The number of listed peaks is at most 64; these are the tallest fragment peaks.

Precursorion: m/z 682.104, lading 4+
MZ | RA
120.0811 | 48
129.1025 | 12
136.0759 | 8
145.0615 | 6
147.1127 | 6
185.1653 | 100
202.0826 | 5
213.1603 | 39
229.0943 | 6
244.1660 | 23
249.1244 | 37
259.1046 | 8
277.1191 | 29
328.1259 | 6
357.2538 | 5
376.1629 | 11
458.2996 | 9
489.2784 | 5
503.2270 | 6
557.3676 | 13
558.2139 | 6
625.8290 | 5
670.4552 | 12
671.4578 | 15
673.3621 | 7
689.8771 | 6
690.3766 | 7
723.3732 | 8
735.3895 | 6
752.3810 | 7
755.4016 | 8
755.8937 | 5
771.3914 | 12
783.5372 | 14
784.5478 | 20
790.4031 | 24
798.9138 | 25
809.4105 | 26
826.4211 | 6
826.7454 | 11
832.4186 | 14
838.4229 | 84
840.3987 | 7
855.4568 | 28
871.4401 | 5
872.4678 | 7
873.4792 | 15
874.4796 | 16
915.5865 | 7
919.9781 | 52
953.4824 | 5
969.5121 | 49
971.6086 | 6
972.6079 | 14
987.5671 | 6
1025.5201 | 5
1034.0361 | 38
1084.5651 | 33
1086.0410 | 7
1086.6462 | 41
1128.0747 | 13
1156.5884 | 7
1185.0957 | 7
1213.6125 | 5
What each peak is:
489.2784 → y5
625.8290 → y11^2
689.8771 → y12^2
755.4016 → y13^2
798.9138 → y14^2
855.4568 → y15^2
919.9781 → y16^2
969.5121 → y17^2
1034.0361 → y18^2
1084.5651 → y19^2
723.3732 → y19^3
1128.0747 → y20^2
752.3810 → y20^3
1156.5884 → y21^2
771.3914 → y21^3
1185.0957 → y22^2
790.4031 → y22^3
1213.6125 → y23^2
809.4105 → y23^3
838.4229 → y24^3
871.4401 → y25^3
213.1603 → b2
1025.5201 → y18-NH3^2
185.1653 → a2
145.0615 → int(SG)
202.0826 → int(SGG)
259.1046 → int(SGGG)
136.0759 → immonium Y
690.3766 → y12^2 13C
Top candidate: IVSGGGSTEVELSMKLREYAEGISGR
Estimated probability: 0.99
Modified residues: none
Formula: C115H193N33O41S
Monoisotopic mass: 2724.3752 Da
Share of listed intensity explained: 58%
Backbone bonds with an ion: 16 of 25
Neutral mass: 2724.387 Da
Stretches of unproven order: L16-E21, G22-R26
Probably mixed in: FENGMLIVTLPK (2+), giving y1 147.1127, y2 244.1660, b2 277.1191, y3 357.2538, y4 458.2996, y5 557.3676, y6 670.4552, y7 783.5372

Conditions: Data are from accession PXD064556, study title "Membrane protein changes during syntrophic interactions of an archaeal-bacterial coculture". Species in the dataset: Nitratidesulfovibrio vulgaris str. Hildenborough and Methanococcus maripaludis S2. The sample: treatment: monoculture; material: whole cells; medium: CCMA medium, anaerobic, 37 °C; time: stationary phase. Protease used: trypsin. Mass spectrometer Orbitrap Exploris 480, fragmentation HCD.